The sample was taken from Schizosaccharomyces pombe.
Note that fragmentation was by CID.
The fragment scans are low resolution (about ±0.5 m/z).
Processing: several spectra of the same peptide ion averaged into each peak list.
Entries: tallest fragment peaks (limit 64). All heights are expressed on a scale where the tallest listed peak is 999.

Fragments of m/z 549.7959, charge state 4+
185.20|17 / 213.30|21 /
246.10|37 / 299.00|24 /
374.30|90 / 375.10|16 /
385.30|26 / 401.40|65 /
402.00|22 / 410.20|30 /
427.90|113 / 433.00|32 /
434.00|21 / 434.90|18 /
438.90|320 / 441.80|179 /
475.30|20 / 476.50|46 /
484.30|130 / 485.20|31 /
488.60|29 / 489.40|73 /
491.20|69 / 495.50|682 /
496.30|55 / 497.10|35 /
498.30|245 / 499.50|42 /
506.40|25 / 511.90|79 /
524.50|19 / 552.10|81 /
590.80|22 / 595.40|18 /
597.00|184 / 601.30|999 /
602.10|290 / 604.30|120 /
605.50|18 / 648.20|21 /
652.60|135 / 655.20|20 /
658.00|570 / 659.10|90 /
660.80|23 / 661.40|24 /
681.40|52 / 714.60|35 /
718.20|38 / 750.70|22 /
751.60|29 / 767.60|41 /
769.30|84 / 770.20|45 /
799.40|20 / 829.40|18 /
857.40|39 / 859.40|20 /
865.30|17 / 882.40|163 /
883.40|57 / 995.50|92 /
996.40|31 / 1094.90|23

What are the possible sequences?
GPVREDDILVLLESEREAR
Confidence: 0.99
Competing matches: none

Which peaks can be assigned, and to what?
246.10  y2
374.30  y6 2+
385.30  b7 2+
410.20  b4
438.90  y7 2+ or y11 3+
441.80  b8 2+
495.50  y8 2+
498.30  b9 2+
552.10  y9 2+
601.30  y10 2+
604.30  b11 2+
658.00  y11 2+
660.80  b12 2+
714.60  y12 2+
769.30  b7
770.20  b7 13C
859.40  y7-NH3
882.40  b8
883.40  b8 13C
995.50  b9
996.40  b9 13C

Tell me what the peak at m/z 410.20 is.
Ion b4 is the peak at m/z 410.20: the first 4 residues (GPVR), charge 1+.

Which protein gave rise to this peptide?
Small ribosomal subunit protein eS28A (rps2801, P0CT79), residues 47 to 65 (other genes whose proteins hold it: 1).